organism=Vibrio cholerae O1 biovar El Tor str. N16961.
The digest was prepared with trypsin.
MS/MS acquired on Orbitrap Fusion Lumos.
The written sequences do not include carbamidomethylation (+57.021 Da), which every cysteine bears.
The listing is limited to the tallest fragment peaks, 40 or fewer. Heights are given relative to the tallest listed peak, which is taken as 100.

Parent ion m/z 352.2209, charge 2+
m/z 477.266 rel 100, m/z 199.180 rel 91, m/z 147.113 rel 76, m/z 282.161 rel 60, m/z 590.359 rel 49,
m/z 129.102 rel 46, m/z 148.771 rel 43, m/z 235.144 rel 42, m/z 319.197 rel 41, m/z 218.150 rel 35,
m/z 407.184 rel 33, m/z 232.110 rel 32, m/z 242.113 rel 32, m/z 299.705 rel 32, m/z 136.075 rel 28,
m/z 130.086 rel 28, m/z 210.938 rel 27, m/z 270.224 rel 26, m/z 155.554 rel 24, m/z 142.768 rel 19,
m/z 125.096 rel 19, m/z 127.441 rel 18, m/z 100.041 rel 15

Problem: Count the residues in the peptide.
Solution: Length: 7 residues.

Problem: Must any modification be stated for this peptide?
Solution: No, none.

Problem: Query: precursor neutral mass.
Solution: Using (m/z − 1.00728) × 2, the mass is 702.427 Da.

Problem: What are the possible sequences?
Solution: IISATAK - high

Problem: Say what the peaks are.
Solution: 147.113: y1, 218.150: y2, 319.197: y3, 477.266: y5, 129.102: y1-H2O, 130.086: y1-NH3, 199.180: a2

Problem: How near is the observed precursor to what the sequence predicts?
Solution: The deviation from the calculated m/z of 352.2211 is -0.5 ppm.

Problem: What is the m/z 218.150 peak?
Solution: m/z: 218.150 | Ion: y2 | Description: the last 2 residues (AK), charge 1+

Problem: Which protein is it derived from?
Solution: Beta-ketoacyl-[acyl-carrier-protein] synthase III 1 (fabH1, Q9KQH5), residues 249 to 255.